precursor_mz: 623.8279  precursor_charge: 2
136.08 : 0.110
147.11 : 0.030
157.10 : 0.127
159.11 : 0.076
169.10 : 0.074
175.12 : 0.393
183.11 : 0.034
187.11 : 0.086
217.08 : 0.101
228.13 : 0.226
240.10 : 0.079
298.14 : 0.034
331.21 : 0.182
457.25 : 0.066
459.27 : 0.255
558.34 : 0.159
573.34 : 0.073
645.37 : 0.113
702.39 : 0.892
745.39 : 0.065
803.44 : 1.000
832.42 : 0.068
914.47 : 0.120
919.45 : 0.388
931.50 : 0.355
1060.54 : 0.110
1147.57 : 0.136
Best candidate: VSEQTGSVQGVR (confidence 99%)
Modified residues: none; Molecular formula: C50H87N17O20; Calculated monoisotopic mass: 1245.6313 Da; Matched intensity: 84%; Bond coverage: 10 of 11; Precursor neutral mass: 1245.641 Da; Residues whose order the peaks leave open: G10-V11
Assignments: internal-GV at 157.10, a2 at 159.11, b2-H2O at 169.10, y1 at 175.12, b2 at 187.11, internal-SE at 217.08, internal-VQ at 228.13, b3-H2O at 298.14, y3 at 331.21, y9-H2O^2 at 457.25, y4 at 459.27, y5 at 558.34, y6 at 645.37, y7 at 702.39, y8 at 803.44, y9-NH3 at 914.47, y9 at 931.50, y10 at 1060.54, y11 at 1147.57

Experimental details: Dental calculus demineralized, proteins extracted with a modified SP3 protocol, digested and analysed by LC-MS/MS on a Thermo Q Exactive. Conditions of this sample: organism: Homo sapiens (ancient); material: dental calculus; extract: demineralized, SP3 protein extraction. Proteolysis: trypsin. Note that the instrument was Q Exactive.